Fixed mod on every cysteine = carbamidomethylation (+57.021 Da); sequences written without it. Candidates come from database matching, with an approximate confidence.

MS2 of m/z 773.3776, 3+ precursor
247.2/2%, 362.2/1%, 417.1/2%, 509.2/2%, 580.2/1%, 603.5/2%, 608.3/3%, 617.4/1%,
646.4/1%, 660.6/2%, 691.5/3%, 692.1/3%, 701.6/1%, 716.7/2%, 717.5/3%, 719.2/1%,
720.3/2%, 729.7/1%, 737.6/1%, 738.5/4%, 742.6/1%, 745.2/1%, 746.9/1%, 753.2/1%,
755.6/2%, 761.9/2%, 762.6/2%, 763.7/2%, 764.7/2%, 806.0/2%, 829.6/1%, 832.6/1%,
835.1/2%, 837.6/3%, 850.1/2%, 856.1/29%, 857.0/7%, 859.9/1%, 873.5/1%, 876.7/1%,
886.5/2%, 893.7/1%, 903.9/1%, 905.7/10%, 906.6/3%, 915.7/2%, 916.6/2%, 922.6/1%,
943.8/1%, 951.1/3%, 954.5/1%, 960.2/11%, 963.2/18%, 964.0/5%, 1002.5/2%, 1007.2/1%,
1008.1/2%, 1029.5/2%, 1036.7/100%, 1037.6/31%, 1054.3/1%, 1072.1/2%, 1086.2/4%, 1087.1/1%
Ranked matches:
1. FVFDVYDIDGSGSIEREELK, highly likely
Calculated mass: 2317.1114 Da; Precursor error: -0.2 ppm; Intensity explained: 55%
Fragment matches:
509.2 → b4
608.3 → b5
660.6 → y12^2
691.5 → y18^3
856.1 → y15^2
905.7 → y16^2
963.2 → y17^2
1036.7 → y18^2
1086.2 → y19^2

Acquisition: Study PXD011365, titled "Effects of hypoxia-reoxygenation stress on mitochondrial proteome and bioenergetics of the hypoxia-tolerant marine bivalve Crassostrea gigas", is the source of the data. organism=Magallana gigas. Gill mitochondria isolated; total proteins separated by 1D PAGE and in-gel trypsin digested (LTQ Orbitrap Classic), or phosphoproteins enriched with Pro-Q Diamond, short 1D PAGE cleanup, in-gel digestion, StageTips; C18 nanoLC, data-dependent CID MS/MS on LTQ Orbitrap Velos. Experimental condition: material: gill mitochondria; extract: phosphoprotein-enriched mitochondrial proteins. Digested with trypsin. The fragment scans are low resolution (about ±0.5 m/z).